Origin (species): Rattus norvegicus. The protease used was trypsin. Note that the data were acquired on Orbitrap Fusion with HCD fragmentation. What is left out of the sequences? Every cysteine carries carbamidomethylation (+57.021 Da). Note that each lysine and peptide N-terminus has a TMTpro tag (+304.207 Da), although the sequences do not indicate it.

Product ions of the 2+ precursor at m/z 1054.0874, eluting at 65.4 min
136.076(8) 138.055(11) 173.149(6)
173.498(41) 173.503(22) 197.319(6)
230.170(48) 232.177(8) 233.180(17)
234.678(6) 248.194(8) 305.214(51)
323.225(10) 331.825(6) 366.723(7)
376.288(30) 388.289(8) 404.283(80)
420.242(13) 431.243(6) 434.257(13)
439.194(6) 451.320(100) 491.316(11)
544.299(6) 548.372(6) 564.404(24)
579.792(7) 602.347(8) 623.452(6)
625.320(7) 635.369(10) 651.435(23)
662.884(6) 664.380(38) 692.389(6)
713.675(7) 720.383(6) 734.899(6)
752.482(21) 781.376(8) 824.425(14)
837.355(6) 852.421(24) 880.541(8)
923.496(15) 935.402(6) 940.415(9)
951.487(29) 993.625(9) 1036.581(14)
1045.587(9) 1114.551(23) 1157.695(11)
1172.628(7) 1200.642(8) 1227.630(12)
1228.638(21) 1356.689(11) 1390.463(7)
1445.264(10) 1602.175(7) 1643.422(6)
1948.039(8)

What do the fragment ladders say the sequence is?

Taking the precursor at m/z 1054.0874 with its charge of 2+, we get a neutral mass of 2106.160 Da.

Stepping through the y ions from the C-terminus, beginning from water plus a proton (19.018):
y1 451.320: +432.302 = K(+304.21)
y2 564.404: +113.084 = L/I
y3 651.435: +87.031 = S
y4 752.482: +101.047 = T
y5 880.541: +128.059 = Q
y6 993.625: +113.084 = L/I
The whole peptide (MH+) lies 1113.54 above the last y ion, matching a gap, left open

b series from the N-terminal end, starting value H+ (1.007):
b1 404.283: +403.276 = V with the terminal +304.21
b2 491.316: +87.033 = S
b4 635.369: +144.053 = a gap that fits G + S (order open)
b5 692.389: +57.020 = G
b6 852.421: +160.032 = C(+57.02)
b7 951.487: +99.066 = V
b8 1114.551: +163.064 = Y
b9 1227.630: +113.079 = L/I

These singly charged ions give only part of the sequence: VS<gap 144.053>GCVYLQTSLK. Read L as L or I.

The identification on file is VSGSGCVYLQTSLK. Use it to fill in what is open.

GS accounts for the 144.053 gap (calc. 144.053).
Whole peptide: calculated 2106.164 Da, measured 2106.160.

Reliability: confident, 99%
Fragment annotation: y1 (451.320), y2 (564.404), y3 (651.435), y4 (752.482), y5 (880.541), y6 (993.625), b1 (404.283), b2 (491.316), b4 (635.369), b5 (692.389), b6 (852.421), b7 (951.487), b8 (1114.551), b9 (1227.630), a1 (376.288), a6 (824.425), a7 (923.496), imm. Y (136.076), cleaved tag (305.214)